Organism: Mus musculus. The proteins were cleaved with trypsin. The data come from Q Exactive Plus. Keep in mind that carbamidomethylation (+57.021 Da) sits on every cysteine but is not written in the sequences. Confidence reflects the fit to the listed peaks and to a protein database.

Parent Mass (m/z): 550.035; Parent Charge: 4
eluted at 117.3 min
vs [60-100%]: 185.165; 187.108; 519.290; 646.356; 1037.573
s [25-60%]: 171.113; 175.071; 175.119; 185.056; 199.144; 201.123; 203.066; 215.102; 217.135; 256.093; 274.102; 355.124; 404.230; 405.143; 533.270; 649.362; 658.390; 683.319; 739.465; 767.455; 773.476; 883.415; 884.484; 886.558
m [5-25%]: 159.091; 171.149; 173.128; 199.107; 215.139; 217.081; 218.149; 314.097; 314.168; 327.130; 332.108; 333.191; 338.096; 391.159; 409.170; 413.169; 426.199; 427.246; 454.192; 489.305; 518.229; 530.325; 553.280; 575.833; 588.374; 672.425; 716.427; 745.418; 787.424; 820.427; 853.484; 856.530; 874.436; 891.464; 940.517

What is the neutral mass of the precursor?
2196.111 Da, which is the difference m/z − 1.00728 multiplied by 4.

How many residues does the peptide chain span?
Residues: 21.

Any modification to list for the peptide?
No.

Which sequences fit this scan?
DSAMIDDTVVIPSHQVSALAK
Estimated probability: 0.99

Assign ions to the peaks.
ion	m/z
a2	175.071
b2-H2O	185.056
y2-NH3	201.123
b2	203.066
y2	218.149
b3-H2O	256.093
b3	274.102
DDT-H2O internal	314.097
DDT internal	332.108
b4	405.143
y8(2+)	427.246
y5	489.305
b5	518.229
y10(2+)	519.290
y11(2+)	575.833
y6	588.374
y7	716.427
y8	853.484
y9	940.517
y10	1037.573
Likely co-fragmented peptide: GPLRPFVPEQELLR (3+, m/z 550.98): y1 175.119, y4 530.325, y5 658.390, b7 767.455, y6 787.424, y7 884.484